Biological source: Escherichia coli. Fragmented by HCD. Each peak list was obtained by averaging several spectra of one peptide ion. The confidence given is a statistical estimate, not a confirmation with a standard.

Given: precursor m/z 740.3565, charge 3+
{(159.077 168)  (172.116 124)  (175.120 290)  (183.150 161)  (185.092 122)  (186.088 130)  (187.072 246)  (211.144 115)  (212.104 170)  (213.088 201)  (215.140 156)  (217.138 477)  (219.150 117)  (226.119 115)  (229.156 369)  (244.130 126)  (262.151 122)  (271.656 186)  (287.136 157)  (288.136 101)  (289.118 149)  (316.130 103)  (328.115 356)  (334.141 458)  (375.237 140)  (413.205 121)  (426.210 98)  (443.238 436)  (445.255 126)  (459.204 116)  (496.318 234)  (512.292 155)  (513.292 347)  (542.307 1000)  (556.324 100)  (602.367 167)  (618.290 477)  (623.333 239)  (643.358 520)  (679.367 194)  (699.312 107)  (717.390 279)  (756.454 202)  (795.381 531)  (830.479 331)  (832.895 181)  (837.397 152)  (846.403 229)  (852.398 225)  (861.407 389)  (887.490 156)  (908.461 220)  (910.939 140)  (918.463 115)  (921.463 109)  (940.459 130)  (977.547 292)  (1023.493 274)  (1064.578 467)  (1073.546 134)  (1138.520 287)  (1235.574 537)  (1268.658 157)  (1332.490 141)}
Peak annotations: y1 (175.120), y5 (445.255), y6 (542.307), y6 2+ (271.656), y7 (679.367), b2 (187.072), b3 (334.141), b3-H2O (316.130), a2 (159.077)
Peptide: DAFVGPTLIAY(+44.99)SMEHPGAAAR
ID confidence: 90%
Molecular formula: C97H147N27O31S
Theoretical neutral mass: 2218.0477 Da
Bond coverage: 6 of 20
Residues whose order the peaks leave open: D1-A2, V4-E14, G17-A20